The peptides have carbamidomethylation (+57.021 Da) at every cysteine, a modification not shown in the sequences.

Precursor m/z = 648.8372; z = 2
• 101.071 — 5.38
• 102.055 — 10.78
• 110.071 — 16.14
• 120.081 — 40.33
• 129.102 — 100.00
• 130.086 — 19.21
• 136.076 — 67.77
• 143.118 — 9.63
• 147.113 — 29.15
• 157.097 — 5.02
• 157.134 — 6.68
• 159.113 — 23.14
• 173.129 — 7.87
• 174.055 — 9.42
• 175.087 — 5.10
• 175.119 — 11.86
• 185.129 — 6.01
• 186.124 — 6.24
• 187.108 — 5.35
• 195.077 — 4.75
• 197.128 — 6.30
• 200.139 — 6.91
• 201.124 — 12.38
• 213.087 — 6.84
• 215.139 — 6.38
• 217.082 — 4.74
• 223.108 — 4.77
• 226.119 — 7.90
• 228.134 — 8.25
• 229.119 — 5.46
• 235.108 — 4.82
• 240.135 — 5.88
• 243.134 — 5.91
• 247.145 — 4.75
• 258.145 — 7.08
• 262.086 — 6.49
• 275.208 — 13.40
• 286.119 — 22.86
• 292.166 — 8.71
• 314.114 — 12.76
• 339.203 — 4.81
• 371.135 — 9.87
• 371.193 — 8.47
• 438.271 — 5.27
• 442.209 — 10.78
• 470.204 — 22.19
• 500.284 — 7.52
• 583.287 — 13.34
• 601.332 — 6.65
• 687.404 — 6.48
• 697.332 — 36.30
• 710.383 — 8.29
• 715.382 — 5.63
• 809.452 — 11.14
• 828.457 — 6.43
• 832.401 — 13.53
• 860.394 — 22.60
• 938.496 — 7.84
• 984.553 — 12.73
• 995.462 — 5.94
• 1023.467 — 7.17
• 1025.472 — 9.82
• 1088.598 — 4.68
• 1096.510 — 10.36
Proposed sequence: no reliable match
Precursor neutral mass: 1295.660 Da

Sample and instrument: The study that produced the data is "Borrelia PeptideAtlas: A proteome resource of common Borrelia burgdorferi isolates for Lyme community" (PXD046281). Taxon: Borreliella burgdorferi. Sample details: run type: fraction series; strain: B31-5A4; extract: total proteome, high pH reversed-phase fractionation; fraction: fraction 9.